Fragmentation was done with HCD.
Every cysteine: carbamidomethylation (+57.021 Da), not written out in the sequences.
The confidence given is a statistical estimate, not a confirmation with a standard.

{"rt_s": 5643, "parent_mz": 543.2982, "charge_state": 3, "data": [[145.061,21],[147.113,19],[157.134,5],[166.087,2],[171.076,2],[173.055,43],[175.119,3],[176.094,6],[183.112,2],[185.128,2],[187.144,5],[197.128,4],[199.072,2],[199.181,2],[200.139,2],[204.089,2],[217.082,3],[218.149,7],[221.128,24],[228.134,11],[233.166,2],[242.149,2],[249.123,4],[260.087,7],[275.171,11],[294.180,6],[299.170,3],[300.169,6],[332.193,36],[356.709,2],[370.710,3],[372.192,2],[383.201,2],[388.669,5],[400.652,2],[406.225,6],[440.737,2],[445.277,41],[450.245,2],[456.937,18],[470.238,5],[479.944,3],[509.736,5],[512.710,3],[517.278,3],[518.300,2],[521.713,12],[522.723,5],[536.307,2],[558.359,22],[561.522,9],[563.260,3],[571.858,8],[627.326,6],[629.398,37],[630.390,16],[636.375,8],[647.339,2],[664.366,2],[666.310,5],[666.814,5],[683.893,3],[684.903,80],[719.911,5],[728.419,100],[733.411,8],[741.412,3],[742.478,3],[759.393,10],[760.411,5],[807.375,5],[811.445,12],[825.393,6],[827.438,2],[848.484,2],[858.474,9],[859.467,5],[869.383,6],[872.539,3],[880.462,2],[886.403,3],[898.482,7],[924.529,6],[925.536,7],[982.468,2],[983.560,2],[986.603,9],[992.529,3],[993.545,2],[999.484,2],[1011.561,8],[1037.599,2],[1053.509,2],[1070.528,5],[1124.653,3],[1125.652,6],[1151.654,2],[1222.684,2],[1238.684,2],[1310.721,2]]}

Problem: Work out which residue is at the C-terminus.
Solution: Lysine, written K.

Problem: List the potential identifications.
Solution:
#1 (+43.01)-ESPERPFLAILGGAK, probability 99%

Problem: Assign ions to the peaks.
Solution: 147.113 [y1] | 218.149 [y2] | 275.171 [y3] | 332.193 [y4] | 445.277 [y5] | 558.359 [y6] | 629.398 [y7] | 742.478 [y8] | 986.603 [y10] | 571.858 [y11²⁺] | 636.375 [y12²⁺] | 684.903 [y13²⁺] | 456.937 [y13³⁺] | 728.419 [y14²⁺] | 173.055 [b1] | 260.087 [b2] | 886.403 [b7] | 999.484 [b8] | 1070.528 [b9] | 200.139 [y2-H2O] | 719.911 [y14-NH3²⁺] | 869.383 [b7-NH3] | 982.468 [b8-NH3] | 145.061 [a1] | 157.134 [internal-LA-CO] | 185.128 [internal-LA] | 228.134 [internal-LGG] | 299.170 [internal-LGGA] | 383.201 [internal-PER] | 470.238 [internal-SPER] | 627.326 [internal-PERPF]